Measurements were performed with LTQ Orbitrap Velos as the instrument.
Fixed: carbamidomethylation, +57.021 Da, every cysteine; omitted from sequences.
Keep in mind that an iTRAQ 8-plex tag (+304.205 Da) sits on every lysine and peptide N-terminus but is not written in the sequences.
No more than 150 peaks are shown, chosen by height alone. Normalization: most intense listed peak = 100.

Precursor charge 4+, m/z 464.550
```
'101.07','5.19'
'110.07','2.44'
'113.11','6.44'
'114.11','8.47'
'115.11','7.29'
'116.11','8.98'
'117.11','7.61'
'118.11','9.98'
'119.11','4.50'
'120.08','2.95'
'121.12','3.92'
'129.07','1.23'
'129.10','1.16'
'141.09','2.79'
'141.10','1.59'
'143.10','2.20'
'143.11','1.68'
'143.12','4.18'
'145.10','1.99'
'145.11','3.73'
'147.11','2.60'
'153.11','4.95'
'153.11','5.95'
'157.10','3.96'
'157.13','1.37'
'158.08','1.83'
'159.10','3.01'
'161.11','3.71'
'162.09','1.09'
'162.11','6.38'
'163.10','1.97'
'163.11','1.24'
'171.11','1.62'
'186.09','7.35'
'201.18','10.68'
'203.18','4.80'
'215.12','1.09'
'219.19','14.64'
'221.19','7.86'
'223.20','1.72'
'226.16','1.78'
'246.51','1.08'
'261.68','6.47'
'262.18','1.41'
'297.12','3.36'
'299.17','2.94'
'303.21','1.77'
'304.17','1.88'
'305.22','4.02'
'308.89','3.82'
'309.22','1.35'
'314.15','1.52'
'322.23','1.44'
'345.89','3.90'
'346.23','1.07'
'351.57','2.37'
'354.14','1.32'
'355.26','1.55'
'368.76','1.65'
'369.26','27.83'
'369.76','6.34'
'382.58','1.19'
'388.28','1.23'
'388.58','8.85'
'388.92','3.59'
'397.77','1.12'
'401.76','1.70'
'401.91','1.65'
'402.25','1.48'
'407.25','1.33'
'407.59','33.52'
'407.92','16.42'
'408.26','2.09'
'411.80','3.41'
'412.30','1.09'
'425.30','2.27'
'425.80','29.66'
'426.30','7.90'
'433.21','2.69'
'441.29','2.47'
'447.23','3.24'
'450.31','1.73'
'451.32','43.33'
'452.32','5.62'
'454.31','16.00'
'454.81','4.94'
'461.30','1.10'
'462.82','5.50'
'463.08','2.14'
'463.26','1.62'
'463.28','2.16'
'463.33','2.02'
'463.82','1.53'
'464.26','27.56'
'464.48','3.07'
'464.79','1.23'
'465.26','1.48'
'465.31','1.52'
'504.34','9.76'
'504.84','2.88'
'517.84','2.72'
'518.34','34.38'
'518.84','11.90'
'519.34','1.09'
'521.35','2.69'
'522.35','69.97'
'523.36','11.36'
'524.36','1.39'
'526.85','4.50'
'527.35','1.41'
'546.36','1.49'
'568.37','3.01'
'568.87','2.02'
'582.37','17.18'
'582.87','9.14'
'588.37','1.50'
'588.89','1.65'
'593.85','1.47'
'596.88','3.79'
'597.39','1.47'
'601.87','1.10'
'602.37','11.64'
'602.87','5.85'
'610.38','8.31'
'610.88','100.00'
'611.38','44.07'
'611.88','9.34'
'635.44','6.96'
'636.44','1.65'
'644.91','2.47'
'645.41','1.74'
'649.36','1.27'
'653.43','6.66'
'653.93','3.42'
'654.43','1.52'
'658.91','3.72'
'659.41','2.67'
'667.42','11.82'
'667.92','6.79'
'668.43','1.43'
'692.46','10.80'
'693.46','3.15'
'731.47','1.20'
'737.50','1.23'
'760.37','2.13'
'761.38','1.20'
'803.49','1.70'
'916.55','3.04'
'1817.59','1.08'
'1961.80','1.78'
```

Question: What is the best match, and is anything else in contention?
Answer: KLGQQGLAK
Estimated confidence: near certain, 99%
Also possible: none

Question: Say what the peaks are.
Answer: b6^2 at 610.88, y2 at 522.35, b6^2+i at 611.38, y1 at 451.32, b4^2 at 518.34, b2^2 at 425.80, b1^2 at 369.26, b5^2 at 582.37, b3^2 at 454.31, b4^2+i at 518.84, b7^2 at 667.42, b6-NH3^2 at 602.37, y2+i at 523.36, y4 at 692.46, reporter ion at 118.11, y2-H2O at 504.34, b6^2+2i at 611.88, b5^2+i at 582.87, reporter ion at 116.11, reporter ion at 114.11, b2^2+i at 426.30, reporter ion at 117.11, internal-GQ at 186.09, reporter ion at 115.11, y3 at 635.44, b7^2+i at 667.92, y2^2 at 261.68, reporter ion at 113.11, b1^2+i at 369.76, b6-NH3^2+i at 602.87, y1+i at 452.32, immonium Q at 101.07, b3^2+i at 454.81, reporter ion at 119.11, internal-LG-CO at 143.12, whole tag at 305.22, reporter ion at 121.12, b7-NH3^2 at 658.91, y4+i at 693.46, internal-LGQ at 299.17, b7-NH3^2+i at 659.41, y1^2 at 226.16, y5-NH3 at 803.49, y3+i at 636.44, internal-LG at 171.11, internal-GQQ at 314.15, b7^2+2i at 668.43, y2^2+i at 262.18, y2+2i at 524.36, b1 at 737.50, b4^2+2i at 519.34

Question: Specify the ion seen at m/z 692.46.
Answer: Identity of m/z 692.46: y4 - the last 4 residues (GLAK), charge 1+.

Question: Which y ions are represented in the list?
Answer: y1, y2, y3 and y4.

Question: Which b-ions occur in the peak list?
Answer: b1, b2, b3, b4, b5, b6 and b7.